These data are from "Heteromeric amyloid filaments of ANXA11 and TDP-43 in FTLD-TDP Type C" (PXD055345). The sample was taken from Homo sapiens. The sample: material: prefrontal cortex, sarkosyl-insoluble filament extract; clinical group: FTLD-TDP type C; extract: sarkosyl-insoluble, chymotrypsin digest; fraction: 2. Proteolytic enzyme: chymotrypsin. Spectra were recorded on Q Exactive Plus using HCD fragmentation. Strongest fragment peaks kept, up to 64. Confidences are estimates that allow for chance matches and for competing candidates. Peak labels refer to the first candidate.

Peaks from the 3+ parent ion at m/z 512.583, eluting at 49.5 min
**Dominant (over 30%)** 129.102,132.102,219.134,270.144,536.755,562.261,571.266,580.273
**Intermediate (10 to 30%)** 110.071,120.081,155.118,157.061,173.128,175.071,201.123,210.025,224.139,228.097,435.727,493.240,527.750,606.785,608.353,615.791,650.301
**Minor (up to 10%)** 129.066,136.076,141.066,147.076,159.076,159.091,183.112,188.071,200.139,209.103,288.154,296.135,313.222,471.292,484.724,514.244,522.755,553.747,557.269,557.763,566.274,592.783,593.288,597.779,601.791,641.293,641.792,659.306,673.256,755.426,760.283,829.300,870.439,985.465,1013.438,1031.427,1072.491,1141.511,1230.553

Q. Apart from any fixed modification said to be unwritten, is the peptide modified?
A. Nope.

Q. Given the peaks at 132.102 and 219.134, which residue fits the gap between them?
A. The gap is 87.032, which matches serine (S), residue mass 87.032.

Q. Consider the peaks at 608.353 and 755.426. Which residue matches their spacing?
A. A residue mass of 147.068, that of phenylalanine (F), matches the observed gap of 147.073.

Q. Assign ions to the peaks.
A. 132.102 is y1 +L, 219.134 is y2 +S, 200.139 is b2 +KA, 313.222 is b3 +I, 471.292 is b5 +SA, 608.353 is b6 +H, 755.426 is b7 +F, 870.439 is b8 +D, 435.727 is b8^2+, 985.465 is b9 +D, 493.240 is b9^2+, 536.755 is b10^2+ +S, 580.273 is b11^2+ +S, 615.791 is b12^2+ +A, 659.306 is b13^2+ +S, 201.123 is y2-18, 288.154 is y3-18, 183.112 is b2-17, 484.724 is b9-17^2+, 527.750 is b10-18^2+, 571.266 is b11-18^2+, 606.785 is b12-18^2+, 650.301 is b13-18^2+, 141.066 is SA-18 internal, 147.076 is SS-28 internal, 157.061 is SS-18 internal, 159.076 is SA internal, 175.071 is SS internal, 209.103 is AH internal, 296.135 is SAH internal, 110.071 is imm(H), 120.081 is imm(F)

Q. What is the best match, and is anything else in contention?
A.
  KAISAHFDDSSASSL, 99%

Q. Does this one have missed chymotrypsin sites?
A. The chain stayed uncut after F7, which makes 1.